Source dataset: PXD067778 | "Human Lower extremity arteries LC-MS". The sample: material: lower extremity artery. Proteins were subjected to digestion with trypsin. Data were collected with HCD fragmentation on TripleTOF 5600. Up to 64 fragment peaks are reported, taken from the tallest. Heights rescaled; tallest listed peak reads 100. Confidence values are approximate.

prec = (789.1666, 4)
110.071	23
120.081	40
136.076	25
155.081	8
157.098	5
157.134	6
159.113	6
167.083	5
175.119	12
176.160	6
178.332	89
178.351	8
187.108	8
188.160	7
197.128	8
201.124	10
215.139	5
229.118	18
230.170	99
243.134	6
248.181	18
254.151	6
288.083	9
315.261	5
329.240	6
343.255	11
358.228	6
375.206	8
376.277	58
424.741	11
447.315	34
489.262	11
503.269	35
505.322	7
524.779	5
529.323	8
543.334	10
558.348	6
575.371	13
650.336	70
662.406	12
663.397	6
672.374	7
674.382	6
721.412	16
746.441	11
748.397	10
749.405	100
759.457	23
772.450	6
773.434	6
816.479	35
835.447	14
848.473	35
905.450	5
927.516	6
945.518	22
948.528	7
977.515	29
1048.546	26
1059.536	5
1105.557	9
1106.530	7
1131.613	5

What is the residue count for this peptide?
The peptide has 27 residues.

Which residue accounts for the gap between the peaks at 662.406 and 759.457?
For a gap of 97.051, the match is proline (P), with residue mass 97.053.

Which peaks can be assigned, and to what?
{"376.28": "y1 +K(tmt)", "447.32": "y2 +A", "575.37": "y3 +Q", "662.41": "y4 +S", "759.46": "y5 +P", "816.48": "y6 +G", "945.52": "y7 +E", "1131.61": "y9 +SV", "503.27": "b3 +(tmt)-SAD", "650.34": "b4 +F", "749.41": "b5 +V", "848.47": "b6 +V", "977.52": "b7 +E", "1048.55": "b8 +A", "558.35": "y3-17", "927.52": "y7-18", "721.41": "a5", "155.08": "internal GP", "157.10": "internal VG", "159.11": "internal SV-28", "187.11": "internal SV", "197.13": "internal TL-18", "201.12": "internal VE-28", "215.14": "internal TL", "229.12": "internal VE", "288.08": "internal GDD", "120.08": "imm F", "230.17": "whole tag"}

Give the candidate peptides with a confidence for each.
{"(tmt)-SADFVVEAIGDDVGTLGFSVEGPSQAK(tmt)": "secure"}

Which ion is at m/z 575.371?
The ion y3 accounts for m/z 575.371: the last 3 residues (QAK), charge 1+.